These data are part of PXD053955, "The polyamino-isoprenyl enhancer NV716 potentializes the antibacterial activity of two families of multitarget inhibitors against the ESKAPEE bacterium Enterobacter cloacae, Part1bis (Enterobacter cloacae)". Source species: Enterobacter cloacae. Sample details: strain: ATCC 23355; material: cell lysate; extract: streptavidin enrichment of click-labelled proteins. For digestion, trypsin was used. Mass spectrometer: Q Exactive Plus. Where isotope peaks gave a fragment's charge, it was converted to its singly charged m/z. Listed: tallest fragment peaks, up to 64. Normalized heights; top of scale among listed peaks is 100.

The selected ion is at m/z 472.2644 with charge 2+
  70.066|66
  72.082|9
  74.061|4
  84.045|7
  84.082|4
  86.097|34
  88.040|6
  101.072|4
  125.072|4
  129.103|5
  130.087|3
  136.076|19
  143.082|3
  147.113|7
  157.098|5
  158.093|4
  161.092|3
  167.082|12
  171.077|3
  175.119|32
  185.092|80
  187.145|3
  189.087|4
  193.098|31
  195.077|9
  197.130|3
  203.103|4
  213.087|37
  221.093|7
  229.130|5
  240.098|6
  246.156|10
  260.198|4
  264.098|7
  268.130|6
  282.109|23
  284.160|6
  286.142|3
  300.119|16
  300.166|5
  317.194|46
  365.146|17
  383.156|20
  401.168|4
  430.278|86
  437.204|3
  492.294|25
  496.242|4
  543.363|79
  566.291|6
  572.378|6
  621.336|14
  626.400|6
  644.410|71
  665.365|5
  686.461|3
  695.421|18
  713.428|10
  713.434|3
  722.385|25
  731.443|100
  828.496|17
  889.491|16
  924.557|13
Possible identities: {"DPSTLLAAR": "99%"}
PTMs: none; Theoretical neutral mass: 942.5134 Da; Precursor error: +0.8 ppm; Share of listed intensity explained: 73%; Cleavages seen: 8 of 8; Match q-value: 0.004
Fragment annotation:
* 70.066 = immonium P
* 74.061 = immonium T
* 86.097 = immonium L/I
* 88.040 = a1
* 143.082 = int AA
* 158.093 = y1-NH3
* 161.092 = int ST-CO
* 171.077 = int ST-H2O
* 175.119 = y1
* 185.092 = a2
* 189.087 = int ST
* 195.077 = b2-H2O
* 213.087 = b2
* 229.130 = y2-NH3
* 246.156 = y2
* 268.130 = int PST-H2O
* 282.109 = b3-H2O
* 286.142 = int PST
* 300.119 = b3
* 300.166 = y3-NH3
* 317.194 = y3
* 383.156 = b4-H2O
* 401.168 = b4
* 430.278 = y4
* 496.242 = b5-H2O
* 543.363 = y5
* 626.400 = y6-H2O
* 644.410 = y6
* 713.428 = y7-H2O
* 731.443 = y7
* 828.496 = y8